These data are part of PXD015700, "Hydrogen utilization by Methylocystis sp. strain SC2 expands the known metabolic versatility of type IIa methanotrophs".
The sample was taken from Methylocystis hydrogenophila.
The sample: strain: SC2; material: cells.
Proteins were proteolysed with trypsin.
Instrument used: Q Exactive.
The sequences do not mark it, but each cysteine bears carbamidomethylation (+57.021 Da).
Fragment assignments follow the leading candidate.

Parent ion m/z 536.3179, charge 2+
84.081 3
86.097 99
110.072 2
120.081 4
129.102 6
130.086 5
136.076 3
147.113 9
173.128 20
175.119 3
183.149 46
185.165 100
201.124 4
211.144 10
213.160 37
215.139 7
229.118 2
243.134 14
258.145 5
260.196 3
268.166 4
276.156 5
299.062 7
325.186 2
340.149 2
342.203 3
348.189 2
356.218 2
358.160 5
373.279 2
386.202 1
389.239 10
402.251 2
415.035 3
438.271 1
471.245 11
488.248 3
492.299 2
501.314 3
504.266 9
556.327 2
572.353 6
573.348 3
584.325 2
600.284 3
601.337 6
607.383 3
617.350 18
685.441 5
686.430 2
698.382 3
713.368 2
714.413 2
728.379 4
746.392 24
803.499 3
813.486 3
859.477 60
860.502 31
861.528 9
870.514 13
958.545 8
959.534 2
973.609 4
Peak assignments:
y1 +K	147.113
y2 +E	276.156
y3 +L	389.239
y4 +D	504.266
y5 +L	617.350
y6 +E	746.392
y7 +I	859.477
y8 +V	958.545
b2 +LV	213.160
y1-H2O	129.102
y1-NH3	130.086
y2-H2O	258.145
y6-H2O	728.379
a2	185.165
internal LD-CO	201.124
internal IE-CO	215.139
internal LD	229.118
internal IE	243.134
internal ELD-H2O	340.149
internal VIE	342.203
internal IEL	356.218
internal ELD	358.160
internal IELD	471.245
imm(K-NH3)	84.081
imm(L/I)	86.097
Suggested sequence: LVIELDLEK
Posterior probability: 99%
PTMs: none
Formula: C49H86N10O16
Theoretical neutral mass: 1070.6223 Da
Precursor mass error: -1.0 ppm
Backbone bonds with an ion: 8 of 8
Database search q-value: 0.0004
Precursor neutral mass: 1070.621 Da
Order taken from the database: none